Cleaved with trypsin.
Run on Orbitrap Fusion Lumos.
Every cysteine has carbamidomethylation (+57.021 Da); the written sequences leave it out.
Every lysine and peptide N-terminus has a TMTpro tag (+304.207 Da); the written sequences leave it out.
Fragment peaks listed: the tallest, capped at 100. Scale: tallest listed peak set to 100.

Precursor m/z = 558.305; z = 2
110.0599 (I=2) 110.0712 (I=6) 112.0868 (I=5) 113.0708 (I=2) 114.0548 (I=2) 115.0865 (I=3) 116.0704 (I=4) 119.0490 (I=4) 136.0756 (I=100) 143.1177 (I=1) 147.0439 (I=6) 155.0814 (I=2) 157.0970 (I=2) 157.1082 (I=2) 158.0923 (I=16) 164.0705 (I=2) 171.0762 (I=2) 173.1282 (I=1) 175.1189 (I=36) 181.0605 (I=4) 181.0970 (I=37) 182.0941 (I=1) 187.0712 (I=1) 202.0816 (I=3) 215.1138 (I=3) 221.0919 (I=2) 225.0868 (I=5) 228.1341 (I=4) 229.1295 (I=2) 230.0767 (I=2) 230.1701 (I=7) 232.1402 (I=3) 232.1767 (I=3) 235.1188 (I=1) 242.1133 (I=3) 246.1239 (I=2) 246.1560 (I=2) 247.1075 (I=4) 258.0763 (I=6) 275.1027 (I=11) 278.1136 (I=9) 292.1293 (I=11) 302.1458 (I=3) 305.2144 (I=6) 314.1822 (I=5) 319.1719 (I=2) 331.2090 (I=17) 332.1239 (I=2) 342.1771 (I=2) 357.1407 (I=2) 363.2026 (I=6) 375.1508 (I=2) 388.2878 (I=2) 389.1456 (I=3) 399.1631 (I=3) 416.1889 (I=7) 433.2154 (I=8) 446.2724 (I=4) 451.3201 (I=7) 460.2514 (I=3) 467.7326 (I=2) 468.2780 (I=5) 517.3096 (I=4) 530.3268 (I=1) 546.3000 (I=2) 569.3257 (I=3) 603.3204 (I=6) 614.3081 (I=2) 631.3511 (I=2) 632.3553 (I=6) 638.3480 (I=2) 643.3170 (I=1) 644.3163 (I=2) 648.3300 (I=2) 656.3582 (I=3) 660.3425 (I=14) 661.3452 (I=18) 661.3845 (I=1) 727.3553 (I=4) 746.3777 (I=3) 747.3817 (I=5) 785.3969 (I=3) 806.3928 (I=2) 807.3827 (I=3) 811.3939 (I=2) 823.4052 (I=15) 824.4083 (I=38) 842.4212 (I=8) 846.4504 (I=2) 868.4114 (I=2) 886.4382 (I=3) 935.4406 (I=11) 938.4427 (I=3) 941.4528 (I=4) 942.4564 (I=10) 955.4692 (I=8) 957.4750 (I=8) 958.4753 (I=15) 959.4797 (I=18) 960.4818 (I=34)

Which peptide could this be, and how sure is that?
YTSEGVR, probability 0.99

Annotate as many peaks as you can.
175.1189 is y(1) +R, 331.2090 is y(3) +GV, 460.2514 is y(4) +E, 648.3300 is y(6) +TS, 468.2780 is b(1) +Y, 569.3257 is b(2) +T, 656.3582 is b(3) +S, 785.3969 is b(4) +E, 842.4212 is b(5) +G, 157.1082 is y(1)-H2O, 158.0923 is y(1)-NH3, 314.1822 is y(3)-NH3, 638.3480 is b(3)-H2O, 824.4083 is b(5)-H2O, 375.1508 is internal TSEG, 112.0868 is imm R-NH3, 136.0756 is imm Y, 305.2144 is whole tag

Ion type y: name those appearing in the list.
y1, y3, y4 and y6.

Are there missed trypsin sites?
No, none.